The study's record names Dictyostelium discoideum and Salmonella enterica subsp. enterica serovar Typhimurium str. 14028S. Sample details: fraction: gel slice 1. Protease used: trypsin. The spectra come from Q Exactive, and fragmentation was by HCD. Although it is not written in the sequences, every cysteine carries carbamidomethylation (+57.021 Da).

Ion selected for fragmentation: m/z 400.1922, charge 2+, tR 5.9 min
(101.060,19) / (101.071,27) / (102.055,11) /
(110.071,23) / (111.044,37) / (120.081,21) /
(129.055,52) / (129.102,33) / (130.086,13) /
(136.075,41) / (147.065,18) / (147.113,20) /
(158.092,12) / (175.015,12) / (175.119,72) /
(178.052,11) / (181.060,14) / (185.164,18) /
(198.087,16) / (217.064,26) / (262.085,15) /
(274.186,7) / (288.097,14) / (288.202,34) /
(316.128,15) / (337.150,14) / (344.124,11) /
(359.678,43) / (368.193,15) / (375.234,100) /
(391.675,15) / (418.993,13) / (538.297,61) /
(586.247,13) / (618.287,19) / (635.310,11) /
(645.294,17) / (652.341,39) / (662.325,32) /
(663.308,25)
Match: GM[+15.9949]GYSLR
Confidence in the match: more likely than not
Close rivals: M[+15.9949]GGYSLR [less likely]
Two adjacent residues could be the other way round.
Measured neutral mass: 798.370 Da
Explained peaks for the leading candidate:
- y3, 375.234
- y1, 175.119
- y4, 538.297
- imm(Y), 136.075
- y2, 288.202
- b3-64, 198.087
- p-64^2+, 368.193
- p-17^2+, 391.675
- b3, 262.085
- y1-17, 158.092